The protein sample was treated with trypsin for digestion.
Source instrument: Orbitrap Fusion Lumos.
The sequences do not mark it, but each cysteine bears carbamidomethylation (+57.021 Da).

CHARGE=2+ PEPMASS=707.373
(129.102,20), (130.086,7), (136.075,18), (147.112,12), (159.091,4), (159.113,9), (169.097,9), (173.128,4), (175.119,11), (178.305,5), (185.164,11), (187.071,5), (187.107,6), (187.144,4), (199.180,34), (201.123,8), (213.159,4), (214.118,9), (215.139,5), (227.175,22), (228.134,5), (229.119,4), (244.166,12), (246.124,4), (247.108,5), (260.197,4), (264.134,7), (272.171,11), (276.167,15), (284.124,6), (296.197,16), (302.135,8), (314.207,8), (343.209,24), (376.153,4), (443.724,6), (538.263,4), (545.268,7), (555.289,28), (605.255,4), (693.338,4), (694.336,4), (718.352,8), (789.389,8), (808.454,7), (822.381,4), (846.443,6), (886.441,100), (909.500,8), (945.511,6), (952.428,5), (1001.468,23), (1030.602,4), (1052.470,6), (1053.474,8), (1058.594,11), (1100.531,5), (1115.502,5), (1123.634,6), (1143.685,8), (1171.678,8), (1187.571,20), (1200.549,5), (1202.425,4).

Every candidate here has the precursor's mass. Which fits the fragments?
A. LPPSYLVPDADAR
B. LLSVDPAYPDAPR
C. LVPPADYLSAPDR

LLSVDPAYPDAPR, labeled B. Count of matched b and y ions: 1 for A, 13 for B and 3 for C.

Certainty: confident, 99%
Peak labels: 886.441 [y8] | 199.180 [a2] | 555.289 [y5] | 343.209 [y3] | 1001.468 [y9] | 227.175 [b2] | 1187.571 [y11] | 136.075 [Imm-Y] | 296.197 [b3-H2O] | 175.119 [y1] | 272.171 [y2] | 169.097 [PA internal] | 159.113 [SV-CO internal] | 718.352 [y6] | 302.135 [SVD internal] | 314.207 [b3] | 201.123 [LS internal] | 789.389 [y7] | 443.724 [y8²⁺] | 187.107 [SV internal] | 284.124 [DPA internal] | 1100.531 [y10] | 187.071 [DA internal] | 173.128 [LS-CO internal] | 376.153 [YPD internal] | 538.263 [y5-NH3]